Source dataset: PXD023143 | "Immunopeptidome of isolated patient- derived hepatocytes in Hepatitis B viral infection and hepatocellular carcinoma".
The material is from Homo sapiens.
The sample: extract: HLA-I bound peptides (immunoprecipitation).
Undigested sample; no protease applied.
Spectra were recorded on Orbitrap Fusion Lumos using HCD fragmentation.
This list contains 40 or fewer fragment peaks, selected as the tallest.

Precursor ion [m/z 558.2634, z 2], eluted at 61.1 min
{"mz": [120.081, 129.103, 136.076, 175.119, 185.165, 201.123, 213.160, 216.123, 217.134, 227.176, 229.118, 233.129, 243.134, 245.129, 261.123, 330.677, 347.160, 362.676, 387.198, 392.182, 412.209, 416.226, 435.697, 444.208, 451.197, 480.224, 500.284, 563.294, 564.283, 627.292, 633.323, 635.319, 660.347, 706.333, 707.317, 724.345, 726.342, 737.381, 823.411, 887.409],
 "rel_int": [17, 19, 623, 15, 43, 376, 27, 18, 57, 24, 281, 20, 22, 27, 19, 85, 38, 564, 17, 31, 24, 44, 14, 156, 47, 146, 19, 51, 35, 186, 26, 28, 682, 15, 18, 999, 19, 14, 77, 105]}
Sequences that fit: {"DLYPFGTM(+15.99)R": "99%"}
Chemical formula: C50H74N12O15S | Explained intensity: 92% | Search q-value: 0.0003 | Source protein: Probable ATP-dependent RNA helicase DDX17 (DDX17, Q92841) | Protein's organism: Homo sapiens | Precursor neutral mass: 1114.512 Da
Matched peaks:
- 175.119: y_1
- 480.224: y_4
- 627.292: y_5
- 724.345: y_6
- 362.676: y_6 2+
- 887.409: y_7
- 444.208: y_7 2+
- 229.118: b_2
- 392.182: b_3
- 416.226: y_4-CH4SO
- 563.294: y_5-CH4SO
- 660.347: y_6-CH4SO
- 706.333: y_6-H2O
- 707.317: y_6-NH3
- 330.677: y_6-CH4SO 2+
- 823.411: y_7-CH4SO
- 412.209: y_7-CH4SO 2+
- 435.697: y_7-NH3 2+
- 201.123: a_2
- 217.134: internal PF-CO
- 233.129: internal YP-CO
- 245.129: internal PF
- 261.123: internal YP
- 120.081: imm. F
- 136.076: imm. Y